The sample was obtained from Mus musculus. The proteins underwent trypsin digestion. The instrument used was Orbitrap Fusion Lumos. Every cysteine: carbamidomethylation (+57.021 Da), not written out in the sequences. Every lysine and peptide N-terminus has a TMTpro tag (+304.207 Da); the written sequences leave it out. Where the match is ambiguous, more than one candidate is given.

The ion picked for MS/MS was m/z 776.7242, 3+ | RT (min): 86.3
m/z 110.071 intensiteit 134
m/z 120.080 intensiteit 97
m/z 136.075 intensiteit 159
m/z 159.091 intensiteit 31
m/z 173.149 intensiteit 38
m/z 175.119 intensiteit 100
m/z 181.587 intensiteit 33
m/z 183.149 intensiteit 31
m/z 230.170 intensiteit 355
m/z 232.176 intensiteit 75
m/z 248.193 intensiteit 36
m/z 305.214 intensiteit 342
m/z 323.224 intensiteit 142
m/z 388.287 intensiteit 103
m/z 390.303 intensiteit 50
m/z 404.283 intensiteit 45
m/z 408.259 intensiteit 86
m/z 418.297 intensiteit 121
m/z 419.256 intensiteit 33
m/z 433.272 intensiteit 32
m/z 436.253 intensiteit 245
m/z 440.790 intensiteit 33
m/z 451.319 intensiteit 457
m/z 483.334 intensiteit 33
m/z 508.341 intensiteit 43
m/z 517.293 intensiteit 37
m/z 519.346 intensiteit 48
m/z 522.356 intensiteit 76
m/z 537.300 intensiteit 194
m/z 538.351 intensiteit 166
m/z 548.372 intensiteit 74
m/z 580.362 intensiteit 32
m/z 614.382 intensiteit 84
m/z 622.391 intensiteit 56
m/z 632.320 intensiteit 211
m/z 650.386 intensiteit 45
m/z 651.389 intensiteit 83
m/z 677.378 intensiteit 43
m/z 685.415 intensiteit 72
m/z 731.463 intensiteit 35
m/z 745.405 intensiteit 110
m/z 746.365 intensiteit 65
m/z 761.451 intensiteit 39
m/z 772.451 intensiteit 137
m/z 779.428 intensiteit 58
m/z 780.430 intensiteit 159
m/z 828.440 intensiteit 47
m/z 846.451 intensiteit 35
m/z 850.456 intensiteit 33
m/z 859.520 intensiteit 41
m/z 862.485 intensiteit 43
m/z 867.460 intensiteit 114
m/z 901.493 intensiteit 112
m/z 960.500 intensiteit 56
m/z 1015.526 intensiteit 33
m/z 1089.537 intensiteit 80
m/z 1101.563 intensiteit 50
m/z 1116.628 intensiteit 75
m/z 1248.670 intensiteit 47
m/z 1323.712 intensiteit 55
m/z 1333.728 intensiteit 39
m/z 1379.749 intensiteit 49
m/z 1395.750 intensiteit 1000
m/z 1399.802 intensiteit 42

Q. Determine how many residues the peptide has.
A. The peptide has 14 residues.

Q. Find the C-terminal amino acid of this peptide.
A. Lysine, symbol K.

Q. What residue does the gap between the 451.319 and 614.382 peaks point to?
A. Gap: 163.063 | Match: tyrosine (Y) | Residue mass: 163.063

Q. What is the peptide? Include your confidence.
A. {"PDDITNEEYGEFYK": "secure, 99%"}

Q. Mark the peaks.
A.
immonium F 120.080
immonium Y 136.075
intact tag 305.214
y1 451.319
b2 517.293
y2 614.382
b3 632.320
b4 745.405
y3 761.451
b5-H2O 828.440
b5 846.451
b6 960.500
b7 1089.537

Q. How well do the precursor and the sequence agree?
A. Computed m/z 776.7224, giving +2.3 ppm error.

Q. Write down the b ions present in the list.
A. b2, b3, b4, b5, b6 and b7.

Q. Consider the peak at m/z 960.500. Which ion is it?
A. The ion b6 gives the peak at m/z 960.500; it corresponds to the first 6 residues (PDDITN), charge 1+.